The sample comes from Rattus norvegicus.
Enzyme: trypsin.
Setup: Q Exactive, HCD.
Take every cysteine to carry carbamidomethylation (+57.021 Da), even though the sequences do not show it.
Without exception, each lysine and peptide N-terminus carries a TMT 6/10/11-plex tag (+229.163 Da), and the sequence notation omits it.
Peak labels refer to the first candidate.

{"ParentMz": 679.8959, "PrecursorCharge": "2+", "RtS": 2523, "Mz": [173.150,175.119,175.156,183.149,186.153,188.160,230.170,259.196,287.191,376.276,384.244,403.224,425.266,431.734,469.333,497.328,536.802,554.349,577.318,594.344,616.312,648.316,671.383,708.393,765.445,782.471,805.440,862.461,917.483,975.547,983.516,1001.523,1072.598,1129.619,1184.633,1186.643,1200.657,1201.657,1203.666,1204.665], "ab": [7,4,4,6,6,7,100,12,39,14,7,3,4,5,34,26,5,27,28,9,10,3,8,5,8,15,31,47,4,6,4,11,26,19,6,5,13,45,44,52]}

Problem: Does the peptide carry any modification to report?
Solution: Yes, the following: dioxidation on W7.

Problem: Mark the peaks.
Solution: {"230.170": "intact tag", "862.461": "y5", "287.191": "b1", "469.333": "a3", "805.440": "y4", "577.318": "y2-NH3", "554.349": "b4", "497.328": "b3", "1072.598": "y7", "376.276": "y1", "259.196": "a1", "594.344": "y2", "765.445": "b6", "671.383": "precursor-NH3^2", "384.244": "b2", "975.547": "y6", "536.802": "y7^2", "708.393": "y3", "431.734": "y5^2", "983.516": "b7", "403.224": "y4^2"}

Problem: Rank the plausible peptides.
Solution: GPLGPNW(diox)K
Certainty: probable

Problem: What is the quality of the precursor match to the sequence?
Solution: Referenced to the computed m/z of 679.8953, the error is +0.9 ppm.

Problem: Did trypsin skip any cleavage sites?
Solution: Zero missed sites.